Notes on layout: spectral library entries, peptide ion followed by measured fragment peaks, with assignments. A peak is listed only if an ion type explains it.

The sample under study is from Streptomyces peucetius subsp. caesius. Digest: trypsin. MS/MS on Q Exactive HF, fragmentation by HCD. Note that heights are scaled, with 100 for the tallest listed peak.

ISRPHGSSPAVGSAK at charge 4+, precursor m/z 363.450
402.709 <100> b8-18(2+); 411.715 <67> b8(2+); 393.705 <61> y9-17(2+); 147.113 <56> y1; 129.102 <55> y1-18;
218.150 <40> y2; 130.087 <38> y1-17; 461.272 <34> y5; 344.193 <28> y4-18; 822.420 <27> b8;
359.193 <27> p-17(4+); 451.236 <26> b9-18(2+); 368.200 <25> b7(2+); 804.414 <25> b8-18; 305.183 <21> y3;
591.339 <15> b5; 145.061 <13> internal GS; 324.682 <12> b6(2+); 200.139 <12> y2-18; 357.223 <11> b3;
110.072 <9> Imm-H
How sure: 99%

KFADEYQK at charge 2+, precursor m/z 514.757
84.081 <100> Imm-K-17; 129.102 <85> y1-18; 753.342 <16> y6; 136.076 <13> Imm-Y; 84.045 <12> Imm-E-18;
147.113 <12> y1; 900.411 <12> y7; 120.081 <11> Imm-F; 130.087 <10> y1-17; 101.071 <9> Imm-Q;
754.330 <9> b6; 258.145 <8> y2-17; 257.160 <6> y2-18; 682.302 <6> y5; 275.171 <6> y2;
567.276 <5> y4; 438.231 <5> y3; 591.276 <5> b5; 506.245 <5> p-17(2+); 316.113 <4> internal ADE;
101.108 <4> a1; 259.143 <4> b2-17; 479.174 <4> internal ADEY; 276.170 <3> b2; 463.183 <3> internal FADE;
102.055 <3> Imm-E
How sure: 99%

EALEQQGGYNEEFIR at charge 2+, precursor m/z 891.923
1084.505 <100> y9; 1212.568 <51> y10; 201.087 <46> b2; 175.119 <38> y1; 240.098 <30> internal EQ-18;
1340.624 <29> y11; 243.134 <28> internal LE; 1027.484 <24> y8; 807.402 <23> y6; 1195.542 <23> y10-17;
296.162 <19> b3-18; 435.273 <18> y3; 314.172 <17> b3; 564.314 <17> y4; 1469.667 <15> y12;
1323.595 <15> y11-17; 258.108 <13> internal EQ; 173.092 <12> a2; 693.355 <12> y5; 183.077 <11> b2-18;
288.205 <10> y2; 661.813 <10> y11-18(2+); 425.204 <9> b4-18; 215.140 <9> internal LE-28; 257.125 <9> internal QQ;
136.076 <8> Imm-Y; 443.220 <7> b4; 371.194 <6> internal LEQ; 1194.566 <6> y10-18; 1067.488 <6> y9-17;
1322.618 <6> y11-18; 185.129 <6> internal AL; 553.267 <5> b5-18; 675.345 <4> y5-18; 271.178 <4> y2-17;
1451.666 <4> y12-18; 158.093 <4> y1-17
How sure: 99%

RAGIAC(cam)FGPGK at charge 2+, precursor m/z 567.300
86.097 <100> Imm-L/I; 833.408 <68> b8; 120.081 <62> Imm-F; 84.081 <61> Imm-K-17; 129.103 <59> y1-18;
301.188 <52> y3; 629.322 <41> b6; 204.135 <41> y2; 748.394 <40> a7; 147.113 <32> y1;
358.209 <31> y4; 558.782 <26> p-17(2+); 130.086 <23> y1-17; 776.384 <17> b7; 805.410 <17> a8;
186.123 <15> y2-18; 505.279 <14> y5; 469.289 <14> b5; 558.290 <14> p-18(2+); 133.044 <12> Imm-C(cam);
242.150 <12> internal AGI; 212.101 <12> internal GPG
How sure: 99%